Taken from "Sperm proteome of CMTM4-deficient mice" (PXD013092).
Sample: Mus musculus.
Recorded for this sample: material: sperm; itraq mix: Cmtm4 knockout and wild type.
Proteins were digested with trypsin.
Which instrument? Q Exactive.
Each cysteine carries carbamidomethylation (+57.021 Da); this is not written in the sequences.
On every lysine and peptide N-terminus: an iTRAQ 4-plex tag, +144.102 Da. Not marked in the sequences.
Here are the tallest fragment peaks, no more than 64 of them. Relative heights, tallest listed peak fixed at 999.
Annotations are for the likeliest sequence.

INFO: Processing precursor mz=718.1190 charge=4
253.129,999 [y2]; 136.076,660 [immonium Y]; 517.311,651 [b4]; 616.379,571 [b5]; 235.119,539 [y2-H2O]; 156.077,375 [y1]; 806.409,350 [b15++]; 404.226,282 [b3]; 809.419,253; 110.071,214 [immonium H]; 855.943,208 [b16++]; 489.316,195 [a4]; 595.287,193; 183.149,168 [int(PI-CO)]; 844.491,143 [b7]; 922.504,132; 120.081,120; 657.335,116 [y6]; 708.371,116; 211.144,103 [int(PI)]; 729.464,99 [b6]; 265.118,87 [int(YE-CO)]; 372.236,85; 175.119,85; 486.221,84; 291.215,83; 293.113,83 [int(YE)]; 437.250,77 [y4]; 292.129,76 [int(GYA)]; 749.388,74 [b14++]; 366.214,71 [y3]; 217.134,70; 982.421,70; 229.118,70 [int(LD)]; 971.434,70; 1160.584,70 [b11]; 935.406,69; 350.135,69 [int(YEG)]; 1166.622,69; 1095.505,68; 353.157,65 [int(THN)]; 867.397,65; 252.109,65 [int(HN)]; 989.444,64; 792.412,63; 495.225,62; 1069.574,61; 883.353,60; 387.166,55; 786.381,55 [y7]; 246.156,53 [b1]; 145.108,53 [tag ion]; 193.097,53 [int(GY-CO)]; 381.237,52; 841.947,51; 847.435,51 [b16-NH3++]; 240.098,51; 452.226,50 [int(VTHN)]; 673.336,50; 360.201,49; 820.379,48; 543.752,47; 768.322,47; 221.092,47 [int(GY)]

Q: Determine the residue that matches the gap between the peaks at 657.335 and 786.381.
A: Spacing 129.046 -> glutamate (E), residue mass 129.043.

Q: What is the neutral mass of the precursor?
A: 2868.447 Da, from (m/z − 1.00728) × 4.

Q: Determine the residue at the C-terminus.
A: That is histidine (H).

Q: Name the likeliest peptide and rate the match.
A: TTGIVLDSGDGVTHNVPIYEGYALPH
Probability correct: 99%

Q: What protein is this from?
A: Actin, alpha skeletal muscle (Acta1, P68134), residues 150 to 175; number of other genes with the same peptide: 4.

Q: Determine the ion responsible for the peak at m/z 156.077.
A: The identity of the m/z 156.077 peak is y1: the last residue (H), charge 1+.

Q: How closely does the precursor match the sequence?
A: The calculated m/z equals 718.1177; accordingly, the error equals +1.9 ppm.

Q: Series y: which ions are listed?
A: y1, y2, y3, y4, y6 and y7.